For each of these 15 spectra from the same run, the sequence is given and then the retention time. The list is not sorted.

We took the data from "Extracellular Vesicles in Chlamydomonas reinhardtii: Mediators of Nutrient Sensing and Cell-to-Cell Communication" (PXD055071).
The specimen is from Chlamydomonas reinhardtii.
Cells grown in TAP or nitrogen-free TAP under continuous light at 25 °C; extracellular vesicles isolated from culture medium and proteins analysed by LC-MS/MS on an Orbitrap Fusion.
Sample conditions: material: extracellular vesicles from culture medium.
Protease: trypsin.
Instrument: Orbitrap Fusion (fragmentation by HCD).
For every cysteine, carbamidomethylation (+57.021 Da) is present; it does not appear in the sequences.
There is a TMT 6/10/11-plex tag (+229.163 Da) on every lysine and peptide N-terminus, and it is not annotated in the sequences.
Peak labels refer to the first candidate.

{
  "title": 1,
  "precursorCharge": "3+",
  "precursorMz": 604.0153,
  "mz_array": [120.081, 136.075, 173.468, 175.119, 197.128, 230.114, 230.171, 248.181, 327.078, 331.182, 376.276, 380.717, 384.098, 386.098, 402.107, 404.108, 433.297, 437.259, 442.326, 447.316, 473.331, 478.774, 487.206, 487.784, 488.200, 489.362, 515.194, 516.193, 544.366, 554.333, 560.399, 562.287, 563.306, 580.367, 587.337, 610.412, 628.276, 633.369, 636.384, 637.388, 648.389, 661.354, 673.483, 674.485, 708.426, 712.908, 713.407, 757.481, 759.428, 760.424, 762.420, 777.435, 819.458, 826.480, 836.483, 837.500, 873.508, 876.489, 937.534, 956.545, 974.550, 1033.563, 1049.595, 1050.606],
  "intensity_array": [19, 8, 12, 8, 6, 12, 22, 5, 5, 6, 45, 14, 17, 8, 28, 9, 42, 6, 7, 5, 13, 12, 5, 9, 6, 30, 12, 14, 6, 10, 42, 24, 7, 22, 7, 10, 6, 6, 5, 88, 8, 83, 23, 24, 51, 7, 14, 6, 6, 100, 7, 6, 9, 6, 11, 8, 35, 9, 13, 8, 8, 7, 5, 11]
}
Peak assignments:
376.276,y1 +K
433.297,y2 +G
580.367,y3 +F
637.388,y4 +G
708.426,y5 +A
836.483,y6 +Q
937.534,y7 +T
1050.606,y8 +L
762.420,y13(2+)
562.287,b4
661.354,b5 +V
760.424,b6 +V
873.508,b7 +L
974.550,b8 +T
819.458,y6-NH3
956.545,b8-H2O
230.114,internal TQ
120.081,F immonium
230.171,whole tag
What it could be:
1. GGSMVVLTQAGFGK 99%
Recorded at 28.2 min

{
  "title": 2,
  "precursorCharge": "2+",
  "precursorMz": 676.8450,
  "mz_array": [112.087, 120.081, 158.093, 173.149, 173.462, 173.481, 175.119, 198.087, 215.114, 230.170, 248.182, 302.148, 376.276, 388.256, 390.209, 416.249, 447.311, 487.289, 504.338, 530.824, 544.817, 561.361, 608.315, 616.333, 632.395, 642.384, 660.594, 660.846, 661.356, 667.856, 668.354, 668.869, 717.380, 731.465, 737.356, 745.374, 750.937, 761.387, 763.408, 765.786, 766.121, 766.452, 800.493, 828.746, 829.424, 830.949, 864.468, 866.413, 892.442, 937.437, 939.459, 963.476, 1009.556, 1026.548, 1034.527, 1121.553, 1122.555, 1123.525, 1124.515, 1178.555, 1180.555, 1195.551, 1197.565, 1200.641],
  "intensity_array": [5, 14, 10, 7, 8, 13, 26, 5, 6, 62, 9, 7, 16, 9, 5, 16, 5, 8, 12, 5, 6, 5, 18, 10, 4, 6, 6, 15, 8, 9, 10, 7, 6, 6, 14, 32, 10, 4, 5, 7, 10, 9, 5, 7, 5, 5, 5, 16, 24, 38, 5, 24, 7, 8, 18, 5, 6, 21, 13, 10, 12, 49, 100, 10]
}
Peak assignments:
175.119,y1 +R
390.209,y4 +ASG
608.315,y6 +FA
737.356,y7 +E
866.413,y8 +E
937.437,y9 +A
416.249,b1 +W
487.289,b2 +A
616.333,b3 +E
745.374,b4 +E
892.442,b5 +F
963.476,b6 +A
1034.527,b7 +A
1121.553,b8 +S
1178.555,b9 +G
158.093,y1-NH3
215.114,y2-NH3
302.148,y3-NH3
388.256,a1
717.380,a4
112.087,R-NH3 immonium
120.081,F immonium
230.170,whole tag
1122.555,b8 iso1
What it could be:
1. WAEEFAASGR 99%
Recorded at 21.6 min

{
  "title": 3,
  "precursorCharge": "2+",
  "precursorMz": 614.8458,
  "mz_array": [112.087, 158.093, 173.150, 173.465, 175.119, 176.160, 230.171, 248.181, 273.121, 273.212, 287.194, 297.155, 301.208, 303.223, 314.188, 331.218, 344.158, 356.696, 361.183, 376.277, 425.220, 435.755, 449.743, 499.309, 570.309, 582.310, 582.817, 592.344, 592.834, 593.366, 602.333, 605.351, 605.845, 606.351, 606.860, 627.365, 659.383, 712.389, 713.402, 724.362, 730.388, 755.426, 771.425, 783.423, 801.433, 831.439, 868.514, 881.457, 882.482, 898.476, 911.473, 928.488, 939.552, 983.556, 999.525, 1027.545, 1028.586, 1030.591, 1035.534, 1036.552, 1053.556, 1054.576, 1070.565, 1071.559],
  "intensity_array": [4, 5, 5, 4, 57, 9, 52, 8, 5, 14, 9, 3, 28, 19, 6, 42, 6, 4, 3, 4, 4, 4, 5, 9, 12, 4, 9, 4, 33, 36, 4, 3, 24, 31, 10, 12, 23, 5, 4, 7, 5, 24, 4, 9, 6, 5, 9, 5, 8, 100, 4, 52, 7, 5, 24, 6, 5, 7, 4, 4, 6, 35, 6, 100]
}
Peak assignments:
175.119,y1 +R
361.183,y3 +AD
602.333,y5 +QI
730.388,y6 +Q
801.433,y7 +A
898.476,y8 +P
449.743,y8(2+)
331.218,b1 +T
499.309,b3 +PA
627.365,b4 +Q
755.426,b5 +Q
868.514,b6 +I
939.552,b7 +A
1054.576,b8 +D
158.093,y1-NH3
273.121,y2-NH3
344.158,y3-NH3
356.696,y6-H2O(2+)
783.423,y7-H2O
881.457,y8-NH3
1036.552,b8-H2O
303.223,a1
605.845,prec-H2O(2+)
297.155,internal PAQ
112.087,R-NH3 immonium
230.171,whole tag
606.351,prec-H2O(2+) iso1
What it could be:
1. TPAQQIADR 99%
Recorded at 9.6 min

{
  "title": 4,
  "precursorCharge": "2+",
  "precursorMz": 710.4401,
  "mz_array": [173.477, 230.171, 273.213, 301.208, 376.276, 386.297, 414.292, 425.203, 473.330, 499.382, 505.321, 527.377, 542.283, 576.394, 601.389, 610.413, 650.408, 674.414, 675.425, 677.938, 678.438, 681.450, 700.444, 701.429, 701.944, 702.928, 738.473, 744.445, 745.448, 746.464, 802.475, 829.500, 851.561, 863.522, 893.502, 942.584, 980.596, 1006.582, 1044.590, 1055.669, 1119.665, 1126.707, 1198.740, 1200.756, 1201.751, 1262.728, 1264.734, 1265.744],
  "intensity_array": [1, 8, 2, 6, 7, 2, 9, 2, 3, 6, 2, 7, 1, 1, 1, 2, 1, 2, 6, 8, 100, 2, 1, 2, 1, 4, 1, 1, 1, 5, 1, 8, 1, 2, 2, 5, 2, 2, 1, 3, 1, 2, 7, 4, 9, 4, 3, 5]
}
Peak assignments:
376.276,y1 +K
505.321,y2 +E
675.425,y4 +GL
746.464,y5 +A
893.502,y6 +M[Oxidation]
1006.582,y7 +I
1119.665,y8 +L
301.208,b1 +A
414.292,b2 +L
527.377,b3 +I
674.414,b4 +M[Oxidation]
745.448,b5 +A
802.475,b6 +G
1044.590,b8 +LE
829.500,y6-CH4SO
942.584,y7-CH4SO
1055.669,y8-CH4SO
610.413,b4-CH4SO
681.450,b5-CH4SO
738.473,b6-CH4SO
851.561,b7-CH4SO
980.596,b8-CH4SO
273.213,a1
386.297,a2
499.382,a3
678.438,prec-CH4SO(2+)
701.429,prec-H2O(2+)
230.171,whole tag
What it could be:
1. ALIM[Oxidation]AGLEK 99%
Recorded at 23.9 min

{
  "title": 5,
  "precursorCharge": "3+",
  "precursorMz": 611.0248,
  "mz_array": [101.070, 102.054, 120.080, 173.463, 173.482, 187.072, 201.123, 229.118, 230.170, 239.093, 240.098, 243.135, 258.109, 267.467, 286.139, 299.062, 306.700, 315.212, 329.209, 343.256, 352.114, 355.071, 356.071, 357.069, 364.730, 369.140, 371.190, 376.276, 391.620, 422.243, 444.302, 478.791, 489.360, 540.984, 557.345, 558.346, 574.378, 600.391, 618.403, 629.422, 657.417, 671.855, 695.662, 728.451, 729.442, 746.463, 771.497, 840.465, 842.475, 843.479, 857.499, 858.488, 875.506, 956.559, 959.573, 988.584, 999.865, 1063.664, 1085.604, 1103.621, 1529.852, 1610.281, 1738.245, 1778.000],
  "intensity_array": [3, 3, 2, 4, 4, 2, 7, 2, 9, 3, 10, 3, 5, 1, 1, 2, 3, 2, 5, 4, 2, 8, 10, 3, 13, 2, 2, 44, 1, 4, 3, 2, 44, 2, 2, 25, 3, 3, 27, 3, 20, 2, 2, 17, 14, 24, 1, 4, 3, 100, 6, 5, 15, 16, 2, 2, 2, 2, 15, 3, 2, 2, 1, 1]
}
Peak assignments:
376.276,y1 +K
489.360,y2 +L
618.403,y3 +E
746.463,y4 +Q
875.506,y5 +E
988.584,y6 +I
1103.621,y7 +D
343.256,b1 +I
444.302,b2 +T
558.346,b3 +N
657.417,b4 +V
728.451,b5 +A
843.479,b6 +D
956.559,b7 +I
1085.604,b8 +E
600.391,y3-H2O
729.442,y4-NH3
364.730,y4-H2O(2+)
857.499,y5-H2O
629.422,a4
187.072,internal AD
201.123,internal DI-CO
229.118,internal DI
240.098,internal EQ-H2O
243.135,internal IE
258.109,internal EQ
286.139,internal VAD
101.070,Q immonium
102.054,E immonium
230.170,whole tag
What it could be:
1. ITNVADIEQELK 99%
Recorded at 31.1 min

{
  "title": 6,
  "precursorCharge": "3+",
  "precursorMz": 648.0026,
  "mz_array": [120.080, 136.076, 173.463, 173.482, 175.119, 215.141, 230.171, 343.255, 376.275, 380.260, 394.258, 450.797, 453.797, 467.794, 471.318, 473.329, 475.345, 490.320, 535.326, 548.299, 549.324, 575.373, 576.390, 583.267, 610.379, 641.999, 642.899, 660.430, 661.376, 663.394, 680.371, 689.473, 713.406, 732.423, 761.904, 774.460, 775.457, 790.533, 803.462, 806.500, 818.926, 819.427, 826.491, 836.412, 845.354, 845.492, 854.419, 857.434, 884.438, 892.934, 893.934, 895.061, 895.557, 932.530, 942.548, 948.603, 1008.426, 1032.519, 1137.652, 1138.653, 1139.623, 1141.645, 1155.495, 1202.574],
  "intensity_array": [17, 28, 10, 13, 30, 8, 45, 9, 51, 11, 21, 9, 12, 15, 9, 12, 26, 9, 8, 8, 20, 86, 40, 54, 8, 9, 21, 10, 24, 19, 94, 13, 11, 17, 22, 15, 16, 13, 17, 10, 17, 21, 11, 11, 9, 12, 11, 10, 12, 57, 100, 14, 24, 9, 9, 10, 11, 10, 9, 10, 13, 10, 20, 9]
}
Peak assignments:
175.119,y1 +R
583.267,y4 +YNM
845.354,y6 +FD
1008.426,y7 +Y
1155.495,y8 +F
394.258,b3(2+) +KAE
467.794,b4(2+) +F
549.324,b5(2+) +Y
680.371,b7(2+) +FD
761.904,b8(2+) +Y
818.926,b9(2+) +N
884.438,b10(2+) +M
641.999,prec-H2O(3+)
120.080,F immonium
136.076,Y immonium
230.171,whole tag
819.427,b9(2+) iso1
What it could be:
1. KAEFYFDYNMR 99%
Recorded at 25.3 min

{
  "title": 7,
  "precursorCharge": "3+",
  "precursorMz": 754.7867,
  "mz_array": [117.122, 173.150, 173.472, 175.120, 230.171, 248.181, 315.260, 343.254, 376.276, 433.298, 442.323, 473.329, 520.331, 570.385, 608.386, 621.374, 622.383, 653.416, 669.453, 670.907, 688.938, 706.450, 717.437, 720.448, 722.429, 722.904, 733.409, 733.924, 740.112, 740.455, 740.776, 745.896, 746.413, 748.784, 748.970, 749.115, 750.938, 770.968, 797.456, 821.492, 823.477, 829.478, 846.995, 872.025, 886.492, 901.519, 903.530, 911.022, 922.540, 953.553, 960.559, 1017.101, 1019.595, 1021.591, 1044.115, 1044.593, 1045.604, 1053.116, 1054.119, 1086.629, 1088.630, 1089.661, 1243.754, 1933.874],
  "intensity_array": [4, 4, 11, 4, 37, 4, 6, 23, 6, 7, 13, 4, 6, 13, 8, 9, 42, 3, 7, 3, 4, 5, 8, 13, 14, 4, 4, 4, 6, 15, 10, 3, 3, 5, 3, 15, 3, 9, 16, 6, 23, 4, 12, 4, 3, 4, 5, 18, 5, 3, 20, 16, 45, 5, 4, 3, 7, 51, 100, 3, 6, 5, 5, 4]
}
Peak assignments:
376.276,y1 +K
433.298,y2 +G
520.331,y3 +S
621.374,y4 +T
722.429,y5 +T
823.477,y6 +T
922.540,y7 +V
1019.595,y8 +P
688.938,y9(2+) +K
717.437,y10(2+) +G
797.456,y11(2+) +C
846.995,y12(2+) +V
911.022,y13(2+) +Q
960.559,y14(2+) +V
343.254,b1 +L
442.323,b2 +V
570.385,b3 +Q
669.453,b4 +V
829.478,b5 +C
886.492,b6 +G
1243.754,b7 +K
622.383,b7(2+)
670.907,b8(2+) +P
720.448,b9(2+) +V
770.968,b10(2+) +T
821.492,b11(2+) +T
872.025,b12(2+) +T
315.260,a1
748.784,prec-H2O(3+)
749.115,prec-NH3(3+)
230.171,whole tag
What it could be:
1. LVQVCGKPVTTTSGK 99%
Recorded at 20.5 min

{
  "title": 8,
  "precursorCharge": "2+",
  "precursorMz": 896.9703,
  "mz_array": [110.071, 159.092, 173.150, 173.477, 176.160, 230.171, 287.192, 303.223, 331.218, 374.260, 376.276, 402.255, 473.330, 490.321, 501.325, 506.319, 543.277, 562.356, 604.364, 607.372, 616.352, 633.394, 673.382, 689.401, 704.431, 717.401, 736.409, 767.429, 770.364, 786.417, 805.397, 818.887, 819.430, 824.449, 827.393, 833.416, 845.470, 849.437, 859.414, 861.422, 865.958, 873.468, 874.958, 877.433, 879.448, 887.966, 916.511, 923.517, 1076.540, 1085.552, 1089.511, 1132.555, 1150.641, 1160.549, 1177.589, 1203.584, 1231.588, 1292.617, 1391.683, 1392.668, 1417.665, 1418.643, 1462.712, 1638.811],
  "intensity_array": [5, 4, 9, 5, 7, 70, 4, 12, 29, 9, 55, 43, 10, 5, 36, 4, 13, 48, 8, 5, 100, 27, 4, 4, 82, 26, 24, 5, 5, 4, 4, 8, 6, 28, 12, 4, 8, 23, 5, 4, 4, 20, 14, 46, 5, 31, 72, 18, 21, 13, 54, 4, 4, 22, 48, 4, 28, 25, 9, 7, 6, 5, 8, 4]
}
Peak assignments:
376.276,y1 +K
562.356,y2 +W
633.394,y3 +A
704.431,y4 +A
916.511,y6 +PD
1076.540,y7 +C
1177.589,y8 +T
1292.617,y9 +D
1391.683,y10 +V
1462.712,y11 +A
331.218,b1 +T
402.255,b2 +A
501.325,b3 +V
616.352,b4 +D
717.401,b5 +T
877.433,b6 +C
1089.511,b8 +PD
1160.549,b9 +A
1231.588,b10 +A
1417.665,b11 +W
859.414,b6-H2O
303.223,a1
374.260,a2
473.330,a3
689.401,a5
849.437,a6
1132.555,a9
1203.584,a10
887.966,prec-H2O(2+)
159.092,W immonium
230.171,whole tag
What it could be:
1. TAVDTCPDAAWK 99%
Recorded at 19.9 min

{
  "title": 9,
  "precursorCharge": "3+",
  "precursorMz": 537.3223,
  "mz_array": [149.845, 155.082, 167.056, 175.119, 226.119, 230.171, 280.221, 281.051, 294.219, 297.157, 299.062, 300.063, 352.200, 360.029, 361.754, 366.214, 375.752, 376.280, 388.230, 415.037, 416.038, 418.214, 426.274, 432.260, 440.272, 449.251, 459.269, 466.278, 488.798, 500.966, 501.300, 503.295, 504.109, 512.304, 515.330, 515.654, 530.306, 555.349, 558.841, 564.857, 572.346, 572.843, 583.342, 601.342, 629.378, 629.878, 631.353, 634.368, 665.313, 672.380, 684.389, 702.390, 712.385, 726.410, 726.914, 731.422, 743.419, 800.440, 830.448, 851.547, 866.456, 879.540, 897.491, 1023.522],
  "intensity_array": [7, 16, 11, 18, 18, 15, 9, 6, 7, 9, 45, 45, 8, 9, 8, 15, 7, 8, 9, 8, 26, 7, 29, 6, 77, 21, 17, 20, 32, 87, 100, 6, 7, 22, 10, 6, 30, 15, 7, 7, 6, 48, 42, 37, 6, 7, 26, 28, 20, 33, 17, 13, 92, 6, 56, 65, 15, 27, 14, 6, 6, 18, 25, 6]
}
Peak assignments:
175.119,y1 +R
466.278,y4 +PPP
634.368,y6 +PA
731.422,y7 +P
366.214,y7(2+)
1023.522,y9 +YE
294.219,b1(2+) +K
375.752,b2(2+) +Y
879.540,b3 +E
440.272,b3(2+)
488.798,b4(2+) +P
572.843,b6(2+) +PA
352.200,y3-NH3
449.251,y4-NH3
851.547,a3
230.171,whole tag
What it could be:
1. KYEPPAPPPR 99%
Recorded at 12.9 min

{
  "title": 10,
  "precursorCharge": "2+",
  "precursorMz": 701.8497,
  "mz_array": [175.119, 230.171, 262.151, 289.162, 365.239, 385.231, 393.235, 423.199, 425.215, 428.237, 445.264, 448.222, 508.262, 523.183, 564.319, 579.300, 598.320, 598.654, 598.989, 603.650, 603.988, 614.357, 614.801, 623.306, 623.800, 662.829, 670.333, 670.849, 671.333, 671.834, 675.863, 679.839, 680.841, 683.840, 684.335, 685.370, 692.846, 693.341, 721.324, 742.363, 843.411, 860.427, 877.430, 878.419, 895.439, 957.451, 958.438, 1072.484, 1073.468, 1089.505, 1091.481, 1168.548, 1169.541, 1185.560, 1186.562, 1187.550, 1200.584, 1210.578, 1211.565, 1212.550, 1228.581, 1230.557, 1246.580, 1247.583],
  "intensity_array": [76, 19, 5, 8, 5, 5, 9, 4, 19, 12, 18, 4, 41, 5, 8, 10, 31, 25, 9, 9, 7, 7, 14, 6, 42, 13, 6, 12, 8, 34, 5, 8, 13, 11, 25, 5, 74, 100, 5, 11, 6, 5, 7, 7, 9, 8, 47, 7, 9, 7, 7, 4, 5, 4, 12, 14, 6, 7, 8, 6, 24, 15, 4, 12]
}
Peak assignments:
175.119,y1 +R
445.264,y3 +NR
895.439,y7
448.222,y7(2+)
393.235,b1 +Y
508.262,b2 +D
579.300,b3 +A
742.363,b4 +Y
843.411,b5 +T
958.438,b6 +D
1072.484,b7 +N
1228.581,b8 +R
614.801,b8(2+)
428.237,y3-NH3
877.430,y7-H2O
878.419,y7-NH3
1210.578,b8-H2O
1211.565,b8-NH3
365.239,a1
1200.584,a8
692.846,prec-H2O(2+)
693.341,prec-NH3(2+)
230.171,whole tag
What it could be:
1. YDAYTDNRR 99%
Recorded at 8.1 min

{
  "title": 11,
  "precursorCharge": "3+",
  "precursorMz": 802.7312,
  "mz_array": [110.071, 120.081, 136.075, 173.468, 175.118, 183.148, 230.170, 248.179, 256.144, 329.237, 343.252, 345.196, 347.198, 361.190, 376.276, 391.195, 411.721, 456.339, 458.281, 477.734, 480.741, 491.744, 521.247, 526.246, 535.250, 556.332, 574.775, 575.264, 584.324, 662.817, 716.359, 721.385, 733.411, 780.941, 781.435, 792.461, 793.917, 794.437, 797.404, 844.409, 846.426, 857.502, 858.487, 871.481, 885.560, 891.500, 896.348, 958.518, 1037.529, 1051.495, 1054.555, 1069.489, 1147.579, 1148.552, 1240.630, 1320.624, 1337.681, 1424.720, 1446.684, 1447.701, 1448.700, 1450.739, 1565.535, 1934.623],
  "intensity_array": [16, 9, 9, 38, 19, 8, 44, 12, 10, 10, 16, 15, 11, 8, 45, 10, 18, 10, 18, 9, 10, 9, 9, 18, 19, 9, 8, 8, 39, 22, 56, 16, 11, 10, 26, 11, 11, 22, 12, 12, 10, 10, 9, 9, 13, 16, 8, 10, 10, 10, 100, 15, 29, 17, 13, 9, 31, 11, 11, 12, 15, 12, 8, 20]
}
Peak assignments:
175.118,y1 +R
391.195,y3 +ES
716.359,y6 +PLD
844.409,y7 +Q
1054.555,y9 +PL
1240.630,y10 +W
1337.681,y11 +P
1424.720,y12 +S
345.196,b1 +D
584.324,b4 +PAA
721.385,b5 +H
361.190,b5(2+)
411.721,b6(2+) +T
1069.489,b8 +CS
535.250,b8(2+)
1037.529,y9-NH3
1051.495,b8-H2O
526.246,b8-H2O(2+)
1148.552,b9-H2O
574.775,b9-H2O(2+)
556.332,a4
110.071,H immonium
230.170,whole tag
What it could be:
1. DPAAHTCSPWPLQPLDESR 99%
Recorded at 24.6 min

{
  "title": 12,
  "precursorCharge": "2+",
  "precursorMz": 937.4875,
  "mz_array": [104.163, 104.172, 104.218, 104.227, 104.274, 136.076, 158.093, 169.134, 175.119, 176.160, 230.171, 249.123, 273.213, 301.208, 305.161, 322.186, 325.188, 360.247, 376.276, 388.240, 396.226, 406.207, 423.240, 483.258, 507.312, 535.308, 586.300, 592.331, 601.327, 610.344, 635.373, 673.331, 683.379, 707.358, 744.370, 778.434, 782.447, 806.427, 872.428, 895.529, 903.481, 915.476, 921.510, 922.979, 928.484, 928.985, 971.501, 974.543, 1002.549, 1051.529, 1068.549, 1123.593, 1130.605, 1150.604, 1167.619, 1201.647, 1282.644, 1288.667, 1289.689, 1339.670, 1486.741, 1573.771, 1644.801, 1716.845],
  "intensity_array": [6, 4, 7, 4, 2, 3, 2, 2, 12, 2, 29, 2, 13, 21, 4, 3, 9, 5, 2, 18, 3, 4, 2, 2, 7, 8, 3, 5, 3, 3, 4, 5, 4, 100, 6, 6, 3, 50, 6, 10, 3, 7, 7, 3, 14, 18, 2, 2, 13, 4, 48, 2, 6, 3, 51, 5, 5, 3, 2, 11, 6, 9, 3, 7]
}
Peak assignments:
175.119,y1 +R
322.186,y2 +F
423.240,y3 +T
586.300,y4 +Y
673.331,y5 +S
744.370,y6 +A
872.428,y7 +Q
971.501,y8 +V
1068.549,y9 +P
1167.619,y10 +V
1282.644,y11 +D
1339.670,y12 +G
1486.741,y13 +F
1573.771,y14 +S
301.208,b1 +A
388.240,b2 +S
535.308,b3 +F
592.331,b4 +G
707.358,b5 +D
806.427,b6 +V
903.481,b7 +P
1002.549,b8 +V
1130.605,b9 +Q
1201.647,b10 +A
1288.667,b11 +S
158.093,y1-NH3
305.161,y2-NH3
406.207,y3-NH3
1051.529,y9-NH3
273.213,a1
360.247,a2
507.312,a3
778.434,a6
928.484,prec-H2O(2+)
249.123,internal TF
325.188,internal PVQ
396.226,internal PVQA
483.258,internal PVQAS
136.076,Y immonium
230.171,whole tag
928.985,prec-H2O(2+) iso1
What it could be:
1. ASFGDVPVQASYTFR 99%
Recorded at 26.5 min

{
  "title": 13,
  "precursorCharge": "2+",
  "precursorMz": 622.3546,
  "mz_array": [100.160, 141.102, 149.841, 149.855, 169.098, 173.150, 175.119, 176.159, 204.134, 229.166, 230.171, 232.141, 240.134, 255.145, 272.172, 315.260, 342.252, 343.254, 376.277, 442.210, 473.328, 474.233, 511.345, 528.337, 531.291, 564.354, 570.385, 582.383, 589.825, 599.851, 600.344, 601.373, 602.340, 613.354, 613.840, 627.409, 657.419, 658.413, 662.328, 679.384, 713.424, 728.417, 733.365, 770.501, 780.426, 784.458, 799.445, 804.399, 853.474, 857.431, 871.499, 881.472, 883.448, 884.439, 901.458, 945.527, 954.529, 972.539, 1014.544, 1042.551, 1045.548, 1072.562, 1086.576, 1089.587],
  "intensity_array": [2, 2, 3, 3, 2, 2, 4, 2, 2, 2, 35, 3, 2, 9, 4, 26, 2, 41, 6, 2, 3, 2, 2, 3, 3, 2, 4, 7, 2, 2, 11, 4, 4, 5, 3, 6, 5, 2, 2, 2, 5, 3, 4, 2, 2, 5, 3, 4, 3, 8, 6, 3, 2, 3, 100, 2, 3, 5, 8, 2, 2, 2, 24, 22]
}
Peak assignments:
175.119,y1 +R
272.172,y2 +P
531.291,y5 +AST
662.328,y6 +M
733.365,y7 +A
804.399,y8 +A
901.458,y9 +P
343.254,b1 +L
511.345,b3 +PA
582.383,b4 +A
713.424,b5 +M
784.458,b6 +A
871.499,b7 +S
972.539,b8 +T
255.145,y2-NH3
883.448,y9-H2O
884.439,y9-NH3
853.474,b7-H2O
954.529,b8-H2O
315.260,a1
613.354,prec-H2O(2+)
613.840,prec-NH3(2+)
141.102,internal PA-CO
169.098,internal PA
240.134,internal PAA
442.210,internal PAAMA
230.171,whole tag
What it could be:
1. LPAAMASTPR 99%
Recorded at 18.2 min

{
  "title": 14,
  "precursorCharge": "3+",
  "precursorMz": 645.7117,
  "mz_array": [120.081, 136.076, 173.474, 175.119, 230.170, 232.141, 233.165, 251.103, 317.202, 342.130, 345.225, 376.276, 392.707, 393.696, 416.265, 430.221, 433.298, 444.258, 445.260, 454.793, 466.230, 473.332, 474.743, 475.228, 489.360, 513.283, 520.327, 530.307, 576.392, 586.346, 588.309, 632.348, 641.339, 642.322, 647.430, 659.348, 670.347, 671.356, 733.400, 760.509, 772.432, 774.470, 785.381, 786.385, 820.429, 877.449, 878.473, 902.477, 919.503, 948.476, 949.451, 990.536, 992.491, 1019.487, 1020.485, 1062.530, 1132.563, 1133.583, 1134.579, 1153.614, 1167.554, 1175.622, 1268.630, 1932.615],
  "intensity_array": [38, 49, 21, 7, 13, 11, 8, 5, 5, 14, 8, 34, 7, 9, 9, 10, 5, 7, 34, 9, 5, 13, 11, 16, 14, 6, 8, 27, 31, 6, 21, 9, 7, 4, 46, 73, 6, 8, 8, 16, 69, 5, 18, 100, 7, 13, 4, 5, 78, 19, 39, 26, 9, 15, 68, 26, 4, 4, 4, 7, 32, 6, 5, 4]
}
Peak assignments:
376.276,y1 +K
489.360,y2 +L
576.392,y3 +S
647.430,y4 +A
760.509,y5 +L
317.202,b1 +S
416.265,b2 +V
632.348,b4 +SE
733.400,b5 +T
820.429,b6 +S
877.449,b7 +G
948.476,b8 +A
1062.530,b9 +N
1175.622,b10 +L
230.170,whole tag
What it could be:
1. SVSETSGANLLASLK 99%
Recorded at 30.4 min

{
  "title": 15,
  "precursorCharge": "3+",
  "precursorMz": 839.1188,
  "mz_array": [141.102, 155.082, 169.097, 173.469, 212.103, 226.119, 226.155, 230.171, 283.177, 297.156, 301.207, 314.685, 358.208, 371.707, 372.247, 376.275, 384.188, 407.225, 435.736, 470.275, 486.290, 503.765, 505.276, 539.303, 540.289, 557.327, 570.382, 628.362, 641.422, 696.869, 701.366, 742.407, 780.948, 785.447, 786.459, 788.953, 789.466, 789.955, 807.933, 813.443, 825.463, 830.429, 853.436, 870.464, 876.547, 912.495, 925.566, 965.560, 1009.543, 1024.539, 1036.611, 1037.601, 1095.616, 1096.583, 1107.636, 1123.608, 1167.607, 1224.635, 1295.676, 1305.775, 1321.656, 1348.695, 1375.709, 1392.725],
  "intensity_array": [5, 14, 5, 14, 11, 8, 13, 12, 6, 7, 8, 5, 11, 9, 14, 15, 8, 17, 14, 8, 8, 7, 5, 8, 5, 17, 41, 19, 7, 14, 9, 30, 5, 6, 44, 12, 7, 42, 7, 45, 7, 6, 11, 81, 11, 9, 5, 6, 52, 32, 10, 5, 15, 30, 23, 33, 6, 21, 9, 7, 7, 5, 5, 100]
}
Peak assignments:
470.275,y4
825.463,y8
912.495,y9 +S
1009.543,y10 +P
505.276,y10(2+)
1096.583,y11 +S
1167.607,y12 +A
1224.635,y13 +G
1295.676,y14 +A
1392.725,y15 +P
696.869,y15(2+)
301.207,b1 +A
486.290,b3 +NA
557.327,b4 +A
628.362,b5 +A
742.407,b6 +N
813.443,b7 +A
870.464,b8 +G
1024.539,b10 +PG
1123.608,b11 +V
283.177,y5-H2O(2+)
1375.709,y15-NH3
853.436,b8-NH3
785.447,a7
1095.616,a11
141.102,internal PA-CO
155.082,internal GP
169.097,internal PA
212.103,internal GPG
226.119,internal AGP
297.156,internal PAGA
384.188,internal PAGAS
230.171,whole tag
What it could be:
1. ANAAANAGPGVPAGASPSGGQLPTPR 90%
Recorded at 17.7 min